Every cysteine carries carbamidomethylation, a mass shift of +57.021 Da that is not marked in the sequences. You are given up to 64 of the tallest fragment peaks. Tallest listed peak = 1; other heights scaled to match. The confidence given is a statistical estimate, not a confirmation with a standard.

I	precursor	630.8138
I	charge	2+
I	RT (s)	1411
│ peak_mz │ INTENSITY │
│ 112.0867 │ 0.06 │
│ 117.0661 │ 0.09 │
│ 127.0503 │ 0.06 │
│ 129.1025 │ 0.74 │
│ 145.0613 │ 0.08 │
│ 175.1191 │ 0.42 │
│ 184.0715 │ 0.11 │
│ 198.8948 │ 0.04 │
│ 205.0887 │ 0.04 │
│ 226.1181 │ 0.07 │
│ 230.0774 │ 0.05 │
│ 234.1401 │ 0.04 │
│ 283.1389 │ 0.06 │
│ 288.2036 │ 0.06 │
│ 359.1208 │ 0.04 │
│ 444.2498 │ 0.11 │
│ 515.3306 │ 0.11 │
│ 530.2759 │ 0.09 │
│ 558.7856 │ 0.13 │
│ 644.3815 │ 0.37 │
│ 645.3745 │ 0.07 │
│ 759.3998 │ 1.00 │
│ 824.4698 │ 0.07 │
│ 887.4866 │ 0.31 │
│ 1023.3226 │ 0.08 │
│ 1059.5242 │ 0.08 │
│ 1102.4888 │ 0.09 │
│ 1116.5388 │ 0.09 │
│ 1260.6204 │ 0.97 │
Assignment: GSGGDKDENILR
Confidence in the match: secure
Competing matches: none close
PTMs: none | Elemental formula: C50H85N17O21 | Precursor mass error: +1.9 ppm | Backbone bonds with an ion: 7 of 11 | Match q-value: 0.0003 | Neutral mass: 1259.613 Da
Fragment matches:
175.1191,y1
288.2036,y2
515.3306,y4
759.3998,y6
444.2498,y7^2+
530.2759,y9^2+
558.7856,y10^2+
145.0613,b2
127.0503,b2-H2O
184.0715,b3-H2O
117.0661,a2
1260.6204,parent
230.0774,int GGD
359.1208,int DEN
112.0867,immonium R-NH3

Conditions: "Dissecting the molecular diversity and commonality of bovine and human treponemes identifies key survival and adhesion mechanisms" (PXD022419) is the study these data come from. Sample details: organism: Treponema pedis; material: cell pellet. Enzyme: trypsin. What were the spectra measured on? Q Exactive.